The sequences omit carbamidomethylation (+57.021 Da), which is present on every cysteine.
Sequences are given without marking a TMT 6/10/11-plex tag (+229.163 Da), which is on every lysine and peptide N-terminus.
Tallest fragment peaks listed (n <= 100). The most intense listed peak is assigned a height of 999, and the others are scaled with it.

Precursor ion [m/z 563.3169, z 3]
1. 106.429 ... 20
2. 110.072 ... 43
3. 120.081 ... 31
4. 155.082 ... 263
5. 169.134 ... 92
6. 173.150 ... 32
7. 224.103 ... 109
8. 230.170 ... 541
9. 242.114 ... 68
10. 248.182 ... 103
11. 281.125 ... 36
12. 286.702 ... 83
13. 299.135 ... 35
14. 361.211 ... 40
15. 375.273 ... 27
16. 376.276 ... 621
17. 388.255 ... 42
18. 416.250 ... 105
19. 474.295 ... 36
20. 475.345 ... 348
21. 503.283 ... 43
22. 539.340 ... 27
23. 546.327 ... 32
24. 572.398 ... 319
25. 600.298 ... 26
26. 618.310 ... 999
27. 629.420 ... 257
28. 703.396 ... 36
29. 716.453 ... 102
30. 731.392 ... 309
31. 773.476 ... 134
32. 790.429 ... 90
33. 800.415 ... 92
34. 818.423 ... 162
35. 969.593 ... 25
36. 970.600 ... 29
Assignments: {"376.276": "y1+ +K", "475.345": "y2+ +V", "572.398": "y3+ +P", "286.702": "y3++", "629.420": "y4+ +G", "716.453": "y5+ +S", "773.476": "y6+ +G", "416.250": "b1+ +W", "503.283": "b2+ +S", "618.310": "b3+ +D", "731.392": "b4+ +L", "818.423": "b5+ +S", "600.298": "b3-H2O+", "800.415": "b5-H2O+", "388.255": "a1+", "703.396": "a4+", "790.429": "a5+", "155.082": "PG internal", "224.103": "SPG-H2O internal", "242.114": "SPG internal", "299.135": "PGSG internal", "230.170": "intact tag"}
Assignment: WSDLSPGSGPVK, 0.99
PTMs: only the fixed ones; Precursor mass error: -3.4 ppm; Share of listed intensity explained: 89%; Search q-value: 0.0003; Source protein: Hemoglobin subunit alpha (si:ch211-5k11.8, Q6ZM17); Neutral mass: 1686.929 Da; Cleavage: one end was not made by the enzyme; Residues the ladder does not order: none

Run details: Organism of origin: Danio rerio. Sample conditions: material: liver; time: 21 days exposure. enzyme=trypsin. The instrument was Q Exactive.